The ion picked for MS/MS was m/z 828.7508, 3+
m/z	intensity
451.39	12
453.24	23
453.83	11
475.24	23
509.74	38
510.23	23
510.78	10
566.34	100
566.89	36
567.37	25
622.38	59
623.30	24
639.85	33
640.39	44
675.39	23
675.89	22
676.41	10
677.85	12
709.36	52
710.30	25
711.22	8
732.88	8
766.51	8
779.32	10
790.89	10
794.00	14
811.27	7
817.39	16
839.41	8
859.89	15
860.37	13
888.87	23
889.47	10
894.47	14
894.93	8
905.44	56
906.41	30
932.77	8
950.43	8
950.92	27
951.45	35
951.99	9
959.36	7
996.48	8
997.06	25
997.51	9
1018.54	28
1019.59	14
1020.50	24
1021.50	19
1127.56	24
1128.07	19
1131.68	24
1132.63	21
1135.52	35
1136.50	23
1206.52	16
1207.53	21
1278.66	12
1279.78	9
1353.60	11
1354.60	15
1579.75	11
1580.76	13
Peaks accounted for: 475.24 (y4), 709.36 (y6), 905.44 (y8), 1020.50 (y9), 1135.52 (y10), 1206.52 (y11), 1353.60 (y12), 1018.54 (b7), 1131.68 (b8), 566.34 (b8(2+)), 1278.66 (b9), 639.85 (b9(2+)), 675.39 (b10(2+)), 732.88 (b11(2+)), 839.41 (b13(2+)), 996.48 (b16-H2O(2+)), 453.24 (y8(2+) or b6(2+)), 622.38 (b3 or y5), 790.89 (y14(2+) or b12(2+)), 1579.75 (y14 or b12), 710.30 (y6+i), 906.41 (y8+i), 1019.59 (b7+i), 1021.50 (y9+i), 1132.63 (b8+i), 1136.50 (y10+i), 1279.78 (b9+i)
Sequences that fit: {"(+304.21)-GM(+15.99)IPGEILFADDPVSFNEGR": "strong, 95%"}
Molecular formula: C104[13C]7H171N25[15N]2O35S | Calculated monoisotopic mass: 2483.2327 Da | Error: -0.9 ppm | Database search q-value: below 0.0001 | Protein's organism: Streptomyces formicae | Stretches of unproven order: G1-I7, S15-F16, N17-R20

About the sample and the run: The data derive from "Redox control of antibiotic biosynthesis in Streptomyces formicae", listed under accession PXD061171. organism=Streptomyces formicae. Digestion of the proteins employed trypsin. Recorded with CID fragmentation (instrument: Orbitrap Eclipse). Fragments were measured at unit resolution, so match them within 0.5 m/z.